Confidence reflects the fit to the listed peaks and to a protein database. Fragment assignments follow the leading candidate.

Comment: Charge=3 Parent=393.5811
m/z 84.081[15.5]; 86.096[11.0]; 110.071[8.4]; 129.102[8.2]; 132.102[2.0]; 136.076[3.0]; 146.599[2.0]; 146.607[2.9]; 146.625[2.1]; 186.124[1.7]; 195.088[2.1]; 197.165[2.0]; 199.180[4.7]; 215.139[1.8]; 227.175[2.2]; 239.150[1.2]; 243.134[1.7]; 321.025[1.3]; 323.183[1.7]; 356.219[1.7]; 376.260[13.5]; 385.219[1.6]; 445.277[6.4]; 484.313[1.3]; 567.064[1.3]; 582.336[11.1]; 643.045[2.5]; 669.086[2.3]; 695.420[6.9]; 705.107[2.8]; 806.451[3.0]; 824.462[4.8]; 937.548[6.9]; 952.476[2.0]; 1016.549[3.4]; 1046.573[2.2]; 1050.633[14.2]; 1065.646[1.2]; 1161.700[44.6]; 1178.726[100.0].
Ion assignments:
132.102,y1
445.277,y5
582.336,y6
695.420,y7
824.462,y8
937.548,y9
1050.633,y10
484.313,b4
806.451,y8-H2O
1178.726,parent
323.183,HGK internal
356.219,LIE internal
84.081,imm(K-NH3)
86.096,imm(L/I)
110.071,imm(H)
Proposed sequence: KLIEIHGKAGL
Probability correct: 99%
Modifications: none | Explained intensity: 63% | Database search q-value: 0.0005 | Precursor neutral mass: 1177.721 Da | Stretches of unproven order: G7-G10

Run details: Species: Homo sapiens. Sample details: run type: fraction series; strain: SK-N-MC expressing HLA-A*02:01; material: cells; health: Ewing sarcoma; treatment: untreated; extract: HLA class I peptides (bb7.2 immunoprecipitation); fraction: 8. Which protease was used? None; the peptides were measured undigested. The instrument was Orbitrap Fusion.